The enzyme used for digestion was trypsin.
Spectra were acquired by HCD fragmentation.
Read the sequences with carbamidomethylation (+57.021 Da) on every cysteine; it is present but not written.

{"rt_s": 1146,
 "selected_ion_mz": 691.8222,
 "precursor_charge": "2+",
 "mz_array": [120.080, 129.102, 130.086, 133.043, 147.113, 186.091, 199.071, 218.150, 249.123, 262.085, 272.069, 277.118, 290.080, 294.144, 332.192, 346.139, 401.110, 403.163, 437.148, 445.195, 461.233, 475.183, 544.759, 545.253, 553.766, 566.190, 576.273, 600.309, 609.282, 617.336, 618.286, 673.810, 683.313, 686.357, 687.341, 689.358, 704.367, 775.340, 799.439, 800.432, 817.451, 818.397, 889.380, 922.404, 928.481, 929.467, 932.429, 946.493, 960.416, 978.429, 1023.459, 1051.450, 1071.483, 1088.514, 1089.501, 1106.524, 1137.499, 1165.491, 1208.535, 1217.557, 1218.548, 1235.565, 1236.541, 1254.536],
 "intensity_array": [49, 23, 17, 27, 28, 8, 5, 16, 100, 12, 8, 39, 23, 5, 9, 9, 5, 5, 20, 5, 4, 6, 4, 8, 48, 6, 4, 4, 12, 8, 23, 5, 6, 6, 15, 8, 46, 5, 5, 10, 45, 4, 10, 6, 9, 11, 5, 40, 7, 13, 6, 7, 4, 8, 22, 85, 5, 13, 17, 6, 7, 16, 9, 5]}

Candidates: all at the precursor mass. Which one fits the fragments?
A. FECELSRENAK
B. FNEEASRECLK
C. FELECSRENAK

FECELSRENAK (A).

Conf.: 99%
Interpreted peaks: imm F (120.080) | y1-H2O (129.102) | y1-NH3 (130.086) | imm C(cam) (133.043) | y1 (147.113) | y2 (218.150) | a2 (249.123) | int. EC-CO (262.085) | int. EC-H2O (272.069) | b2 (277.118) | int. EC (290.080) | y3 (332.192) | int. CEL (403.163) | b3 (437.148) | y4 (461.233) | y9-H2O²⁺ (544.759) | y9-NH3²⁺ (545.253) | y9²⁺ (553.766) | b4 (566.190) | y5-NH3 (600.309) | y10-H2O²⁺ (609.282) | y5 (617.336) | y10²⁺ (618.286) | p-NH3²⁺ (683.313) | y6-H2O (686.357) | y6-NH3 (687.341) | y6 (704.367) | y7-H2O (799.439) | y7-NH3 (800.432) | y7 (817.451) | b7 (922.404) | y8-H2O (928.481) | y8-NH3 (929.467) | y8 (946.493) | a8 (1023.459) | b8 (1051.450) | y9-H2O (1088.514) | y9-NH3 (1089.501) | y9 (1106.524) | a9 (1137.499) | b9 (1165.491) | y10-H2O (1217.557) | y10-NH3 (1218.548) | y10 (1235.565)